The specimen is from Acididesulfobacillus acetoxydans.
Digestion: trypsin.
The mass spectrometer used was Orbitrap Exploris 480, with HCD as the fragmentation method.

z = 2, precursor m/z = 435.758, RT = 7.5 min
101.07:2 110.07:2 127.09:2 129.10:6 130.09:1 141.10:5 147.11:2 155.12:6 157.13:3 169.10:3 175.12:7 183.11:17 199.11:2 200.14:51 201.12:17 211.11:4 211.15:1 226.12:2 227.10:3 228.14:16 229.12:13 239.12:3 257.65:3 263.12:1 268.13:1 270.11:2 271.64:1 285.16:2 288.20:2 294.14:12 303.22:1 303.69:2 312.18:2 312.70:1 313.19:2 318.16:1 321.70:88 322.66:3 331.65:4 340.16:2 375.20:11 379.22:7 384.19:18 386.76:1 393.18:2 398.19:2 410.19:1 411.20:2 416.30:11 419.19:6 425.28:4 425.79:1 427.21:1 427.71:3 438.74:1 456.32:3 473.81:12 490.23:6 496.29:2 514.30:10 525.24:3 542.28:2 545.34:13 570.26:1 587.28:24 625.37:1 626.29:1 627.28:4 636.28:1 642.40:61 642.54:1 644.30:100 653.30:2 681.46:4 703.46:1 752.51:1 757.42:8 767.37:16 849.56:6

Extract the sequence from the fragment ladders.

Given a precursor m/z of 435.758 and a charge of 2+, the neutral mass equals 869.501 Da.

y series | from C-terminus | start H2O + H+ (19.018):
y1 147.11: +128.09 = K
y2 303.22: +156.11 = R
y3 416.30: +113.08 = L/I
y4 545.34: +129.04 = E
y5 642.40: +97.06 = P
y6 757.42: +115.02 = D
From: last y ion; to: whole peptide (MH+); difference: 113.09 = L/I

Matched to LDPELRK, 869.497 Da calc. The masses do not tell L from I, so that choice is not read from the ladders.

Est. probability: 99%
Annotated peaks: y1-H2O (129.10), y1-NH3 (130.09), y1 (147.11), a2 (201.12), b2-H2O (211.11), b2 (229.12), y2 (303.22), y5-H2O^2+ (312.70), y5-NH3^2+ (313.19), y5^2+ (321.70), y6^2+ (379.22), y3 (416.30), int(PELR) (496.29), y4 (545.34), y5-NH3 (625.37), y5 (642.40), y6 (757.42)
Likely interfering peptide: THTANQAAPPAPKPIVK [z=4] - b2 (239.12), b3 (340.16), b4 (411.20), y4 (456.32), b5 (525.24), b6 (653.30), y8 (849.56)